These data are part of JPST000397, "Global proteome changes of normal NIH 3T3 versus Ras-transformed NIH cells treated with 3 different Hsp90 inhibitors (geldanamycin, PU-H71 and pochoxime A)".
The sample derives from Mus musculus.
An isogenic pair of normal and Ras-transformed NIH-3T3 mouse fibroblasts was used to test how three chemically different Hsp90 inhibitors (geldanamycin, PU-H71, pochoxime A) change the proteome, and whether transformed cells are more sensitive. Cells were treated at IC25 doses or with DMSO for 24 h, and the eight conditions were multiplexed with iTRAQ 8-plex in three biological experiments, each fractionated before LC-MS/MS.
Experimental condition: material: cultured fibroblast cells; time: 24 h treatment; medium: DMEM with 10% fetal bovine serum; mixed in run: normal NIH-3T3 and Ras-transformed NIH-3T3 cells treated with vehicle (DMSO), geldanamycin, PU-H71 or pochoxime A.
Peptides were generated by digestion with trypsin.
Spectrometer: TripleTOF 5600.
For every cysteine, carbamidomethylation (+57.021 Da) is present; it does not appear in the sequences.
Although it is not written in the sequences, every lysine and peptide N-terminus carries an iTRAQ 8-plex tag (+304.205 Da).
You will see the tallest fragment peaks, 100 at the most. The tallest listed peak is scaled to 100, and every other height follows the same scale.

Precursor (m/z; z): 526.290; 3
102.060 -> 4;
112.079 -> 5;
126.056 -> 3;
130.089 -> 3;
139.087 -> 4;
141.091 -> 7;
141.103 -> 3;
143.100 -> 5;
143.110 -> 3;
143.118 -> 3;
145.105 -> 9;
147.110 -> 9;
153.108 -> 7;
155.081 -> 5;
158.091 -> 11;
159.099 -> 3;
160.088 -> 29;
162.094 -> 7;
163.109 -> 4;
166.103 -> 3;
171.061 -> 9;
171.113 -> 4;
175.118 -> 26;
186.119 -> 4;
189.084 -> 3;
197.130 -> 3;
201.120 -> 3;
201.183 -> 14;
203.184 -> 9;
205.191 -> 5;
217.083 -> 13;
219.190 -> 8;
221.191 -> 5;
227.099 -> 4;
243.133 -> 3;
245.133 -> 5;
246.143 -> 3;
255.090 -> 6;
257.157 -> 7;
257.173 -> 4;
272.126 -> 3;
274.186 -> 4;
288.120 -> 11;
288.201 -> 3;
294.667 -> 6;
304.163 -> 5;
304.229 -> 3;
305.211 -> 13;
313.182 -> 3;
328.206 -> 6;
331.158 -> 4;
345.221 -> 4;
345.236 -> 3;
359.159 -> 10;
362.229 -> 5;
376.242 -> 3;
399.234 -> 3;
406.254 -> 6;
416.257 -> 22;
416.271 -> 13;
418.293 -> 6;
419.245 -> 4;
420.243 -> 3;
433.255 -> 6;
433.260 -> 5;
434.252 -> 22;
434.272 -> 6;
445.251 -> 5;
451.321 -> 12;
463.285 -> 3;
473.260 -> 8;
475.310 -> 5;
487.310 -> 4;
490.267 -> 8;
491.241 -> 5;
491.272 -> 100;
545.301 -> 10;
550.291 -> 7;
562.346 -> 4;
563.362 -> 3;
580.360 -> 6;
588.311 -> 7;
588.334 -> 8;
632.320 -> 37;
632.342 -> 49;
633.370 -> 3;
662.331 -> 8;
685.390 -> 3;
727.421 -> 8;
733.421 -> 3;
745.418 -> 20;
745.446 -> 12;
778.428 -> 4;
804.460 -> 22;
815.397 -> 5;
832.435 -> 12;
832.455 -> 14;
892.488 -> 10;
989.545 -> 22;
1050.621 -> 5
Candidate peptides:
1. EGPPFISEAAVR (0.99)
Modifications: only the fixed ones
Elemental formula: C64[13C]7H113N18[15N]O21
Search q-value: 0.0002
Protein: ER membrane protein complex subunit 6 (Emc6, Q9CQW0)
Taxon: Mus musculus
Measured neutral mass: 1575.848 Da
Order taken from the database: none
Identified fragments: y1 at 175.118, y2 at 274.186, y3 at 345.221, y4 at 416.257, y5 at 545.301, y6 at 632.342, y7 at 745.418, y8 at 892.488, y9 at 989.545, b1 at 434.252, b2 at 491.272, b3 at 588.334, b4 at 685.390, b5 at 832.455, y1-NH3 at 158.091, y2-NH3 at 257.157, y4-NH3 at 399.234, y7-H2O at 727.421, b2-H2O at 473.260, a1 at 406.254, a2 at 463.285, internal-AV-CO at 143.118, internal-GP at 155.081, internal-AV at 171.113, internal-SE at 217.083, internal-SEA at 288.120, cleaved tag at 305.211